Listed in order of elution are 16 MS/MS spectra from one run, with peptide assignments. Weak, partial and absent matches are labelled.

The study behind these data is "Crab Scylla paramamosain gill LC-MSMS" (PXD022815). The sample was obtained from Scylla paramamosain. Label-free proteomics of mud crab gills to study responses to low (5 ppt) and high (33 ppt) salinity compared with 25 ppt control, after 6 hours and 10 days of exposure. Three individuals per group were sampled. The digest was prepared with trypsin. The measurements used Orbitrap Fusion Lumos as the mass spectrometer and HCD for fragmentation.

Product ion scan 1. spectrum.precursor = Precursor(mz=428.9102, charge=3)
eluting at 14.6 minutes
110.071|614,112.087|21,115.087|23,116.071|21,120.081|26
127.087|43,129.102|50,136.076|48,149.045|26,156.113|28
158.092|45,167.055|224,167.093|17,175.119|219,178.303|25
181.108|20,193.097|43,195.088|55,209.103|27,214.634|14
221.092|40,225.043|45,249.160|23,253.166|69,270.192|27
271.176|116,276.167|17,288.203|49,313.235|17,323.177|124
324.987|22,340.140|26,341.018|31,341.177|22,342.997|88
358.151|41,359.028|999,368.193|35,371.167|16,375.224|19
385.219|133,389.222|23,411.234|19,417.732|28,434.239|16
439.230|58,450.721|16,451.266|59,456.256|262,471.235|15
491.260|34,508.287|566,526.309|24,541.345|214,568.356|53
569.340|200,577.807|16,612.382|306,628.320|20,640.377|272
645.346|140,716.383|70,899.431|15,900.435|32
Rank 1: IRDAIAHGYIR, 99%
Molecular formula: C57H93N19O15; Backbone bonds with an ion: 9 of 10; Protein match: Tyrosinase copper-binding domain-containing protein (O3P69_015327, A0AAW0T520); Residues whose order the peaks leave open: I1-R2
Ions assigned: 110.071 (immonium H), 112.087 (immonium R-NH3), 127.087 (b2-NH3 2+), 136.076 (immonium Y), 158.092 (y1-NH3), 167.093 (int HG-CO), 175.119 (y1), 181.108 (int AH-CO), 193.097 (int GY-CO), 195.088 (int HG), 209.103 (int AH), 221.092 (int GY), 253.166 (b2-NH3), 270.192 (b2), 271.176 (y2-NH3), 276.167 (b5-H2O 2+), 288.203 (y2), 323.177 (y5 2+), 358.151 (int HGY), 368.193 (b3-NH3), 385.219 (b3), 389.222 (b7 2+), 417.732 (b8 2+), 434.239 (y3-NH3), 439.230 (b4-NH3), 451.266 (y3), 456.256 (b4), 471.235 (int HGYI), 491.260 (y4-NH3), 508.287 (y4), 541.345 (a5), 569.340 (b5), 577.807 (y10-NH3 2+), 612.382 (a6), 628.320 (y5-NH3), 640.377 (b6), 645.346 (y5), 716.383 (y6)

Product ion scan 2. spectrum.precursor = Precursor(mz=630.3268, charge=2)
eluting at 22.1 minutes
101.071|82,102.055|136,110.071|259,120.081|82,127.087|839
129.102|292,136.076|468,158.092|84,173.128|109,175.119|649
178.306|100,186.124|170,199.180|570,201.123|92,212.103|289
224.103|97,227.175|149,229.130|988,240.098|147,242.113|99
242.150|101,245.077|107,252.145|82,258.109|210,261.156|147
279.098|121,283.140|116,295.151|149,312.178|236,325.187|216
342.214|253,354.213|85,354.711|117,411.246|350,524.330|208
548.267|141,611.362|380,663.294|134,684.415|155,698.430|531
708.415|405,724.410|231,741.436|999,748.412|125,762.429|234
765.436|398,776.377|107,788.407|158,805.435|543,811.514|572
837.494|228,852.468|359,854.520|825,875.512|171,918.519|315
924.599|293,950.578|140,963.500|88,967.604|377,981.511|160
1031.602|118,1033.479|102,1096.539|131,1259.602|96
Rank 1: LIEQLDSAENK, 90%
Molecular formula: C53H90N14O21; Backbone bonds with an ion: 5 of 10; Protein match: N-myc downstream regulated (O3P69_004730, A0AAW0UAY8); Residues whose order the peaks leave open: E3-Q4, S7-E9, N10-K11
Ions assigned: 101.071 (immonium Q), 102.055 (immonium E), 129.102 (y1-H2O), 199.180 (a2), 227.175 (b2), 261.156 (y2), 548.267 (y5), 663.294 (y6), 776.377 (y7), 1033.479 (y9)

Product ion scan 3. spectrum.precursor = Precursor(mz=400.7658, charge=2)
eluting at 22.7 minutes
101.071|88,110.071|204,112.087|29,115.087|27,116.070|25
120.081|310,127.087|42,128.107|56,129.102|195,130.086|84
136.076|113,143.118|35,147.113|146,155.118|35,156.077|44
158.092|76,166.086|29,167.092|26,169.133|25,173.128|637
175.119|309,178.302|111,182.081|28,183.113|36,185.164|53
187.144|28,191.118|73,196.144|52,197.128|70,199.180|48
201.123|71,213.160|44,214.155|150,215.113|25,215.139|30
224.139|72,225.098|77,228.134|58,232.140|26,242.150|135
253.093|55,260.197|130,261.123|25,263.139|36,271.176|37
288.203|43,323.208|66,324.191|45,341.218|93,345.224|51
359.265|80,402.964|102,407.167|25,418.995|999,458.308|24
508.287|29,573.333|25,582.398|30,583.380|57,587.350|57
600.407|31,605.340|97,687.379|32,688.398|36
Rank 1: TVQIVLK, 95%
Molecular formula: C37H69N9O10; Backbone bonds with an ion: 4 of 6; Residues whose order the peaks leave open: T1-V2, Q3-I4
Ions assigned: 101.071 (immonium Q), 129.102 (y1-H2O), 130.086 (y1-NH3), 147.113 (y1), 173.128 (a2), 183.113 (b2-H2O), 201.123 (b2), 260.197 (y2), 341.218 (int VQI), 359.265 (y3), 583.380 (y5-NH3), 600.407 (y5)

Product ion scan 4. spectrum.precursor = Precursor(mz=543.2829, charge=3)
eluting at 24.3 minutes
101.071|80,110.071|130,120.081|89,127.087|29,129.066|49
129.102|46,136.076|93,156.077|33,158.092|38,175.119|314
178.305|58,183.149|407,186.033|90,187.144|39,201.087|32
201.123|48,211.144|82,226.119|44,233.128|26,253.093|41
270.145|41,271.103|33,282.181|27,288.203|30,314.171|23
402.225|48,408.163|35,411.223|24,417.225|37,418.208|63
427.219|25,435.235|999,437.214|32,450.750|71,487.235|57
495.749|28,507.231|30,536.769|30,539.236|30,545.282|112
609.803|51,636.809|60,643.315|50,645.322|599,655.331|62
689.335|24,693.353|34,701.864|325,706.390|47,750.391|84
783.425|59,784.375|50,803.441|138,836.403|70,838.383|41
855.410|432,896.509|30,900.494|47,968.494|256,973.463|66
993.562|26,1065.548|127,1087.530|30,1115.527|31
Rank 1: GAPIAEVHFRDPYR, 99%
Molecular formula: C74H110N22O20; Backbone bonds with an ion: 9 of 13; Protein match: Large ribosomal subunit protein uL2 (O3P69_019233, A0AAW0SVU7); Residues whose order the peaks leave open: G1-A2, F9-D11, P12-Y13
Ions assigned: 101.071 (a2), 110.071 (immonium H), 120.081 (immonium F), 129.066 (b2), 136.076 (immonium Y), 158.092 (y1-NH3), 175.119 (y1), 183.149 (int PI-CO), 201.087 (int AE), 211.144 (int PI), 226.119 (b3), 282.181 (int API), 314.171 (int IAE), 411.223 (int PIAE), 417.225 (y3-H2O), 418.208 (y3-NH3), 427.219 (y6 2+), 435.235 (y3), 437.214 (int AEVH), 487.235 (y7-NH3 2+), 495.749 (y7 2+), 536.769 (y8-NH3 2+), 545.282 (y8 2+), 609.803 (y9 2+), 636.809 (y10-NH3 2+), 645.322 (y10 2+), 689.335 (y5-NH3), 693.353 (y11-NH3 2+), 701.864 (y11 2+), 750.391 (y12 2+), 836.403 (y6-NH3), 973.463 (y7-NH3)

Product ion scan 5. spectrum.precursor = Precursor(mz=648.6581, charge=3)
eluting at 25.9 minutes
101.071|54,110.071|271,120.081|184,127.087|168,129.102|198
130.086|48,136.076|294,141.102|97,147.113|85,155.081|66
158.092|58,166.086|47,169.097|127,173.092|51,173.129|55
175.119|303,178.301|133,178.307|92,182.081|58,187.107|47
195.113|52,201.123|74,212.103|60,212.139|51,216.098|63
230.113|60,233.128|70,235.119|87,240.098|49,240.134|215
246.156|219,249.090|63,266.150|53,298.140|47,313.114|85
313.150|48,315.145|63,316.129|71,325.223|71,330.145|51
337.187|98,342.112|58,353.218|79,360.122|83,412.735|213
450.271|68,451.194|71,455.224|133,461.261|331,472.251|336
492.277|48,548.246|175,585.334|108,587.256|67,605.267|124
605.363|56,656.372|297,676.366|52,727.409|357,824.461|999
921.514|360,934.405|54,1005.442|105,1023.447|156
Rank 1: GPPHTDPYSAPPAALPEAR, 99%
Molecular formula: C87H130N24O27; Backbone bonds with an ion: 10 of 18; Residues whose order the peaks leave open: G1-P2, P3-D6, P7-A10, P16-E17
Ions assigned: 110.071 (immonium H), 127.087 (a2), 136.076 (immonium Y), 141.102 (int AP-CO), 155.081 (b2), 158.092 (y1-NH3), 169.097 (int AP), 175.119 (y1), 195.113 (int PP), 235.119 (int PH), 240.134 (int PAA), 246.156 (y2), 266.150 (int APP), 298.140 (int PEA), 337.187 (int APPA), 353.218 (int PAAL), 412.735 (y8 2+), 450.271 (int PPAAL), 451.194 (int PHTD), 455.224 (y4-NH3), 461.261 (y9 2+), 472.251 (y4), 548.246 (int PPHTD), 585.334 (y5), 587.256 (b6-H2O), 605.267 (b6), 656.372 (y6), 727.409 (y7), 824.461 (y8), 921.514 (y9), 934.405 (b9-H2O), 1005.442 (b10-H2O), 1023.447 (b10)

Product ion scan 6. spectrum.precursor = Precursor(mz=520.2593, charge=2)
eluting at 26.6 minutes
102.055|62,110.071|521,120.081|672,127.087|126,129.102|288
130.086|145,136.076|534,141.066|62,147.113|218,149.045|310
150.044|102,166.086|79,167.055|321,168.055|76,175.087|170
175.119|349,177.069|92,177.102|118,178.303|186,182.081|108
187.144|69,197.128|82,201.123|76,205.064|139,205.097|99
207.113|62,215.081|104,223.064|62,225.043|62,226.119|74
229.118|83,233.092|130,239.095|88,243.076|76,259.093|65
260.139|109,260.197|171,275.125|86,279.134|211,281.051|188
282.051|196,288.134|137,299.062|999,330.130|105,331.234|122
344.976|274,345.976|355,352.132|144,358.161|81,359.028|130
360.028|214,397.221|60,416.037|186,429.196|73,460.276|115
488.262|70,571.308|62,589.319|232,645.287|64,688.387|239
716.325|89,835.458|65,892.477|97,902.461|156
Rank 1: M[+15.9949]GFVEEALK, 99%
Molecular formula: C46H74N10O15S; Backbone bonds with an ion: 8 of 8; Protein match: C-type lectin domain-containing protein (O3P69_020344, A0AAW0TM25); Residues whose order the peaks leave open: none
Ions assigned: 102.055 (immonium E), 120.081 (immonium F), 129.102 (y1-H2O), 130.086 (y1-NH3), 141.066 (b2-CH4SO), 147.113 (y1), 177.069 (a2), 205.064 (b2), 260.197 (y2), 288.134 (b3-CH4SO), 330.130 (int EEA), 331.234 (y3), 352.132 (b3), 358.161 (int VEE), 429.196 (int VEEA), 460.276 (y4), 488.262 (precursor-CH4SO 2+), 571.308 (y5-H2O), 589.319 (y5), 645.287 (b6-CH4SO), 688.387 (y6), 716.325 (b7-CH4SO), 835.458 (y7), 892.477 (y8)

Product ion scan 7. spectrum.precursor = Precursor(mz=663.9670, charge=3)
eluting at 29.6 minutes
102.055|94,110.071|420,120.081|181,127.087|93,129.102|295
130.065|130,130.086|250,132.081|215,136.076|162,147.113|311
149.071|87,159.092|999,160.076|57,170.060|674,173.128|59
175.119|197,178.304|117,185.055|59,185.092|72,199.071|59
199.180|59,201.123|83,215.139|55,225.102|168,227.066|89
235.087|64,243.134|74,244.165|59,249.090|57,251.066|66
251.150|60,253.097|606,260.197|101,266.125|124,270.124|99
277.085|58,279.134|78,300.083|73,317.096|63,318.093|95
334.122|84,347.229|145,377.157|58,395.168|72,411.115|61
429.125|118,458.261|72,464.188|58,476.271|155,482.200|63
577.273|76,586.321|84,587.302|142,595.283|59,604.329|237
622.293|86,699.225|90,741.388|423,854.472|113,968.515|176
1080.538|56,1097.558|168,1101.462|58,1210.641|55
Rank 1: WM[+15.9949]EDSDLENLHQESLK, 99%
Molecular formula: C84H128N22O32S; Backbone bonds with an ion: 11 of 15; Protein match: legumain (O3P69_015146, A0AAW0T2Z2); Residues whose order the peaks leave open: W1-M2, E3-D6
Ions assigned: 102.055 (immonium E), 110.071 (immonium H), 129.102 (y1-H2O), 130.086 (y1-NH3), 147.113 (y1), 159.092 (immonium W), 173.128 (int SL-CO), 201.123 (int SL), 215.139 (int LE-CO), 243.134 (int LE), 249.090 (int M[+15.9949]E-CO), 251.150 (int LH), 260.197 (y2), 266.125 (int HQ), 270.124 (b2-CH4SO), 277.085 (int M[+15.9949]E), 300.083 (int DSD-H2O), 318.093 (int DSD), 334.122 (b2), 347.229 (y3), 377.157 (int HQE-H2O), 395.168 (int HQE), 458.261 (y4-H2O), 476.271 (y4), 482.200 (int HQES), 586.321 (y5-H2O), 587.302 (y5-NH3), 604.329 (y5), 741.388 (y6), 854.472 (y7), 968.515 (y8), 1080.538 (y9-NH3), 1097.558 (y9), 1210.641 (y10)

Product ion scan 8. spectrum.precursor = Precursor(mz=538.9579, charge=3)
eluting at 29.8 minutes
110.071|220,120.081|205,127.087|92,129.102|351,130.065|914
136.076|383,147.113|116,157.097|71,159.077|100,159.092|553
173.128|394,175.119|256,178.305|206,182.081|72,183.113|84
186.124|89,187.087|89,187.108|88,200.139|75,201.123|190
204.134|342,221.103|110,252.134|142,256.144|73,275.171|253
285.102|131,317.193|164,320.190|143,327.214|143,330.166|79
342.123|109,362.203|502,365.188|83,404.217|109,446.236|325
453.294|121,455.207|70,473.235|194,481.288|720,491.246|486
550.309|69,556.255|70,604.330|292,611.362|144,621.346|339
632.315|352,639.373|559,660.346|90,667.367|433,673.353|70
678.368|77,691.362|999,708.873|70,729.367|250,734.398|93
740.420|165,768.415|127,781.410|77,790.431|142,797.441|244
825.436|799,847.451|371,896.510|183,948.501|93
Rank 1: RLGPGWTGVSIESAGK, 99%
Molecular formula: C71H115N21O22; Backbone bonds with an ion: 12 of 15; Protein match: DnaJ homolog subfamily C member 10 (O3P69_013691, A0AAW0SR35); Residues whose order the peaks leave open: R1-G3, P4-G5
Ions assigned: 127.087 (b2-NH3 2+), 129.102 (y1-H2O), 147.113 (y1), 157.097 (int GV), 159.077 (int TG), 159.092 (immonium W), 173.128 (int SI-CO), 183.113 (int SI-H2O), 186.124 (y2-H2O), 187.108 (y2-NH3), 201.123 (int SI), 204.134 (y2), 275.171 (y3), 327.214 (b3), 330.166 (int SIE), 362.203 (y4), 404.217 (b8-H2O 2+), 453.294 (a5), 473.235 (y5-H2O), 481.288 (b5), 491.246 (y5), 604.330 (y6), 639.373 (a6), 667.367 (b6), 691.362 (y7), 740.420 (a7), 768.415 (b7), 790.431 (y8), 797.441 (a8), 825.436 (b8), 847.451 (y9), 948.501 (y10)
Looks chimeric with: M[+15.9949]HGLTVDDPWEAAR, 3+, precursor 538.58. Ions: 175.119 (y1), 285.102 (b2), 317.193 (y3), 342.123 (b3), 446.236 (y4), 455.207 (b4), 556.255 (b5), 632.315 (y5), 729.367 (y6)

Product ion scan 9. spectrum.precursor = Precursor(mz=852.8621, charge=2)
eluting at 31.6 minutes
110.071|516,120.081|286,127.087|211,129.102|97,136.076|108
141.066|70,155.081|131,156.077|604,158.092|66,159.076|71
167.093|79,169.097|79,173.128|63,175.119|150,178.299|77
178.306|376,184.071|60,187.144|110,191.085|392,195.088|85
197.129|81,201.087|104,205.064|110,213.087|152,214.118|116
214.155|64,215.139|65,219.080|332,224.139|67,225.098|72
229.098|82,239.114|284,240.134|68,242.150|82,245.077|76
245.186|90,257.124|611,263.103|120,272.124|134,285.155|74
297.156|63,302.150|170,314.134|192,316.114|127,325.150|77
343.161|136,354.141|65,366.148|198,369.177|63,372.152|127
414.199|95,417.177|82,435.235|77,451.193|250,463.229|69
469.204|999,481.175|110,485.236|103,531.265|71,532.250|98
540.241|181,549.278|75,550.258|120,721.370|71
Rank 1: M[+15.9949]AFDEAAAAAEAAPDTH, 99%
Molecular formula: C71H105N19O28S; Backbone bonds with an ion: 8 of 16; Protein match: Cuticle protein 6 (O3P69_007026, A0AAW0V2E6); Residues whose order the peaks leave open: M1-A2, E5-A12
Ions assigned: 110.071 (immonium H), 120.081 (immonium F), 155.081 (b2-CH4SO), 156.077 (y1), 169.097 (int AP), 191.085 (a2), 201.087 (int EA), 213.087 (int PD), 214.118 (int AAA), 219.080 (b2), 239.114 (y2-H2O), 240.134 (int AAP), 245.077 (int DE), 257.124 (y2), 263.103 (int FD), 272.124 (int EAA), 285.155 (int AAAA), 302.150 (b3-CH4SO), 314.134 (int PDT), 316.114 (int DEA), 343.161 (int EAAA), 354.141 (y3-H2O), 366.148 (b3), 369.177 (int EAAP), 372.152 (y3), 417.177 (b4-CH4SO), 451.193 (y4-H2O), 469.204 (y4), 481.175 (b4), 540.241 (y5)

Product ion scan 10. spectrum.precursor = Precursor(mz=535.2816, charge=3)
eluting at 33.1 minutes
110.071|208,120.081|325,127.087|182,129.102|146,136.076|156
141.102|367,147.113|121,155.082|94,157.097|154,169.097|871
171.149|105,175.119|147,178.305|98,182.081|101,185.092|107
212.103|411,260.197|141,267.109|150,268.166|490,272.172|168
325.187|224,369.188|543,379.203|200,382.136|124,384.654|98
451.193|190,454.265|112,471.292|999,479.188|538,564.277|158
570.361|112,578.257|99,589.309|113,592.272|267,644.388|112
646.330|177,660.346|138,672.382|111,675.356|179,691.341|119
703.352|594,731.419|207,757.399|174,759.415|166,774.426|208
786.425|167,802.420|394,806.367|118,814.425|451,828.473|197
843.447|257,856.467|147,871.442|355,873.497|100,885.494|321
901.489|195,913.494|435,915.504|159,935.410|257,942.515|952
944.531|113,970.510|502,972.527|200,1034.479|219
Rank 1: VPDEHIVDEVPNIK, 99%
Molecular formula: C71H114N18O24; Backbone bonds with an ion: 7 of 13; Residues whose order the peaks leave open: V1-H5, D8-E9, P11-N12
Ions assigned: 110.071 (immonium H), 129.102 (y1-H2O), 147.113 (y1), 260.197 (y2), 454.265 (y4-NH3), 471.292 (y4), 570.361 (y5), 578.257 (b5), 691.341 (b6), 802.420 (precursor 2+), 814.425 (y7), 913.494 (y8), 1034.479 (b9)

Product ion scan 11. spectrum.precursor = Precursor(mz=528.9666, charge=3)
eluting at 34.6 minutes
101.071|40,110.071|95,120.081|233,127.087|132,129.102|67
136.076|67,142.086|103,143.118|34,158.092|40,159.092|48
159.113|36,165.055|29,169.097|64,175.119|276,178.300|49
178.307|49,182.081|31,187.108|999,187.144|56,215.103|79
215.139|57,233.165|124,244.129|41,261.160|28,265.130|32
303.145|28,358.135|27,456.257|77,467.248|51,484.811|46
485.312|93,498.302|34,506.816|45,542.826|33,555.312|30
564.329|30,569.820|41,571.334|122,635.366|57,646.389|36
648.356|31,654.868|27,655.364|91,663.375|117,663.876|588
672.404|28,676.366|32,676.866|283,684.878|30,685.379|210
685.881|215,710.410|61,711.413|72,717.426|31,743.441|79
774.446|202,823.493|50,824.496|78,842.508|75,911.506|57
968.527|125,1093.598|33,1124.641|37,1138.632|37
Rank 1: LFSVGIGHGASTALVR, 99%
Molecular formula: C71H117N21O20; Backbone bonds with an ion: 8 of 15; Protein match: Uncharacterized protein (O3P69_018790, A0AAW0SRS4); Residues whose order the peaks leave open: L1-F2, S3-V4, G5-I6, S11-V15
Ions assigned: 110.071 (immonium H), 120.081 (immonium F), 158.092 (y1-NH3), 175.119 (y1), 233.165 (a2), 244.129 (int SVG), 261.160 (b2), 456.257 (y9 2+), 569.820 (y12 2+), 646.389 (y6), 717.426 (y7), 774.446 (y8), 911.506 (y9), 968.527 (y10), 1138.632 (y12)

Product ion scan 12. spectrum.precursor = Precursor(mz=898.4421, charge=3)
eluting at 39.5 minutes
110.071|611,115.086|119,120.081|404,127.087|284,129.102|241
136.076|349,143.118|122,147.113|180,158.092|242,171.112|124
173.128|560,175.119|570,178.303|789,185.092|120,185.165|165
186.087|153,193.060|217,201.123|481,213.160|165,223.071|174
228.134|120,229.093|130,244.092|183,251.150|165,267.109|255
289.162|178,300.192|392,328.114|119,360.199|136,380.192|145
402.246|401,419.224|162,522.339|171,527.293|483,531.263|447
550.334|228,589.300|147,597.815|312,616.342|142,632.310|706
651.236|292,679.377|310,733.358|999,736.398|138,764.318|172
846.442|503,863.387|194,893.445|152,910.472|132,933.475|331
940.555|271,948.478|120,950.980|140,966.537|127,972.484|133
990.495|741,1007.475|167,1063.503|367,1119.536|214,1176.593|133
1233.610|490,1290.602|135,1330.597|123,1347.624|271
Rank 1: SIVIHEGPDDLGLGGNEGSLTTGNAGGR, 99%
Molecular formula: C111H181N35O43; Backbone bonds with an ion: 21 of 27; Protein match: Superoxide dismutase (O3P69_002814, A0AAW0UQL7); Residues whose order the peaks leave open: S1-I2, I4-H5, P8-D9, G15-N16, G23-N24
Ions assigned: 110.071 (immonium H), 143.118 (int LG-CO), 158.092 (y1-NH3), 171.112 (int LG), 173.128 (a2), 175.119 (y1), 185.165 (int IV-CO), 186.087 (int NA), 201.123 (b2), 213.160 (int IV), 228.134 (int GLG), 229.093 (int GGN), 244.092 (int NE), 251.150 (int IH), 267.109 (int HE), 289.162 (y3), 300.192 (b3), 328.114 (int PDD), 360.199 (y4), 380.192 (int IHE), 522.339 (a5), 531.263 (y6), 550.334 (b5), 632.310 (y7), 679.377 (b6), 733.358 (y8), 736.398 (b7), 846.442 (y9), 933.475 (y10), 948.478 (b9), 972.484 (y11-H2O), 990.495 (y11), 1063.503 (b10), 1119.536 (y12), 1176.593 (b11), 1233.610 (b12), 1290.602 (y14), 1330.597 (y15-NH3), 1347.624 (y15)

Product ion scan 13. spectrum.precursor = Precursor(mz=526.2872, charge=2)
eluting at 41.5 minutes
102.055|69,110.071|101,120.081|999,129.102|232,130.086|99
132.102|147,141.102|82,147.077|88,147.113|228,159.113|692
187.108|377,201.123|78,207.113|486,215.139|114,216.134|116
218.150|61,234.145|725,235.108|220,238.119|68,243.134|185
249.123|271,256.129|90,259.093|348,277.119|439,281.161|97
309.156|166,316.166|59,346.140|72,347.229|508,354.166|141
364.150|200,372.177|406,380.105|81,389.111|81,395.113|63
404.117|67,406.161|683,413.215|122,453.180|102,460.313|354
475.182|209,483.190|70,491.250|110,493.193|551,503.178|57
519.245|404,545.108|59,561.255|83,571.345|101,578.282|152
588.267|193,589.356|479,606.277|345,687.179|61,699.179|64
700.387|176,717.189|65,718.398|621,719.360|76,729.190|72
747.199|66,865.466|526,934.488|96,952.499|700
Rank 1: VSFEELISK, 99%
Molecular formula: C48H78N10O16; Backbone bonds with an ion: 8 of 8; Residues whose order the peaks leave open: none
Ions assigned: 102.055 (immonium E), 120.081 (immonium F), 129.102 (y1-H2O), 130.086 (y1-NH3), 147.113 (y1), 159.113 (a2), 187.108 (b2), 201.123 (int IS), 207.113 (int SF-CO), 215.139 (int EL-CO), 216.134 (y2-H2O), 234.145 (y2), 235.108 (int SF), 243.134 (int EL), 249.123 (int FE-CO), 259.093 (int EE), 277.119 (int FE), 316.166 (b3-H2O), 346.140 (int SFE-H2O), 347.229 (y3), 354.166 (int EEL-H2O), 364.150 (int SFE), 372.177 (int EEL), 406.161 (int FEE), 460.313 (y4), 493.193 (int SFEE), 519.245 (int FEEL), 571.345 (y5-H2O), 589.356 (y5), 700.387 (y6-H2O), 718.398 (y6), 865.466 (y7), 934.488 (y8-H2O), 952.499 (y8)

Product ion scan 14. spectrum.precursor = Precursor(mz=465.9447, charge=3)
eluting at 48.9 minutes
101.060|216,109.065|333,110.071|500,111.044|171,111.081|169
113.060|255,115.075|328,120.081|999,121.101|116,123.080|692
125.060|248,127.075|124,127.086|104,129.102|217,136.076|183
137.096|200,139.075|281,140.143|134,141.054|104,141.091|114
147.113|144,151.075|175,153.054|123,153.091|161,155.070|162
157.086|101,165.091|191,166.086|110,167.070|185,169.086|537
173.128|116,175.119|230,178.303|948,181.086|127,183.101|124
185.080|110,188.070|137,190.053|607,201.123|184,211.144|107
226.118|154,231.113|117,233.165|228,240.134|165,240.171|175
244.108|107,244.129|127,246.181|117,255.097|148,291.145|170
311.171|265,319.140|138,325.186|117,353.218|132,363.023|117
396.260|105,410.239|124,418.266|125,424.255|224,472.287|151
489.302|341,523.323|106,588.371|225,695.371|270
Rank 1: LPAAAVGDIVAATVK, 90%
Molecular formula: C63H110N16O19; Backbone bonds with an ion: 10 of 14; Residues whose order the peaks leave open: L1-P2, G7-D8, A12-T13
Ions assigned: 129.102 (y1-H2O), 147.113 (y1), 201.123 (y4-NH3 2+), 211.144 (b2), 246.181 (y2), 353.218 (b4), 396.260 (a5), 418.266 (y4), 424.255 (b5), 489.302 (y5), 523.323 (b6), 588.371 (y6), 695.371 (b8)

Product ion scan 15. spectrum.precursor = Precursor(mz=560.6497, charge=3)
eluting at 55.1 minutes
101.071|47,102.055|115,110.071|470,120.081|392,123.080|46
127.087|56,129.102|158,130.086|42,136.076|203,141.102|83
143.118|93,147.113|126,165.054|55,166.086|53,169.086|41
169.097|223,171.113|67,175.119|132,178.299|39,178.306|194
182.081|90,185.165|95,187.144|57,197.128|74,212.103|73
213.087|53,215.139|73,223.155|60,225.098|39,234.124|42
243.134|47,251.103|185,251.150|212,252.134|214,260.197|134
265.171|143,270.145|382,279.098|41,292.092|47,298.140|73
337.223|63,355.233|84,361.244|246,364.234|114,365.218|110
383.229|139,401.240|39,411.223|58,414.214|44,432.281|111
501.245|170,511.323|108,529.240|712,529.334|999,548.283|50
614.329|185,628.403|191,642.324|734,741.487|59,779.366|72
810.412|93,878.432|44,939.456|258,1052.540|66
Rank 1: DYLHLPAEIVPATLK, 99%
Molecular formula: C79H126N18O22; Backbone bonds with an ion: 11 of 14; Protein match: Plectin/eS10 N-terminal domain-containing protein (O3P69_016606, A0AAW0SY20); Residues whose order the peaks leave open: D1-Y2, L3-H4, P6-A7
Ions assigned: 102.055 (immonium E), 110.071 (immonium H), 129.102 (y1-H2O), 130.086 (y1-NH3), 136.076 (immonium Y), 141.102 (int PA-CO), 147.113 (y1), 169.097 (int PA), 187.144 (int TL-CO), 197.128 (int VP), 215.139 (int TL), 223.155 (int LH-CO), 243.134 (int EI), 251.103 (a2), 251.150 (int LH), 252.134 (int PAT-H2O), 260.197 (y2), 265.171 (y5 2+), 270.145 (int PAT), 279.098 (b2), 298.140 (int PAE), 361.244 (y3), 364.234 (int LHL), 383.229 (int PATL), 411.223 (int LPAE), 414.214 (int YLH), 432.281 (y4), 501.245 (a4), 511.323 (y5-H2O), 529.240 (b4), 529.334 (y5), 614.329 (a5), 628.403 (y6), 642.324 (b5), 741.487 (y7), 810.412 (b7), 939.456 (b8), 1052.540 (b9)

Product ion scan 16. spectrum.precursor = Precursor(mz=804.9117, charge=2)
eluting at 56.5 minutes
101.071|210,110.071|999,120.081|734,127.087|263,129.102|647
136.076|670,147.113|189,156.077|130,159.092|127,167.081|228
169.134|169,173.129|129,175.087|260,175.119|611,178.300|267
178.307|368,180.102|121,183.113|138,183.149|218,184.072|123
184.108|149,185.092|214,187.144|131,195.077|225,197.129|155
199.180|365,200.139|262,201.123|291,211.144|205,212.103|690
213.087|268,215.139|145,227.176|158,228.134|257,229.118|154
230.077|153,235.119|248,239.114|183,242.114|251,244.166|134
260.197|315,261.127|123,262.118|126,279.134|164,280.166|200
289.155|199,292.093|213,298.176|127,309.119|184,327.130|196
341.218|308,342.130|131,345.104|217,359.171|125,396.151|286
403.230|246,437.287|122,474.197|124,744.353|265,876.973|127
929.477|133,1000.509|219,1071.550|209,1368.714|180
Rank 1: [+42.0106]-AQPSLAAALPEDIDR, 45%
Ions assigned: 101.071 (immonium Q), 175.119 (y1), 242.114 (b2), 403.230 (y3), 744.353 (y6)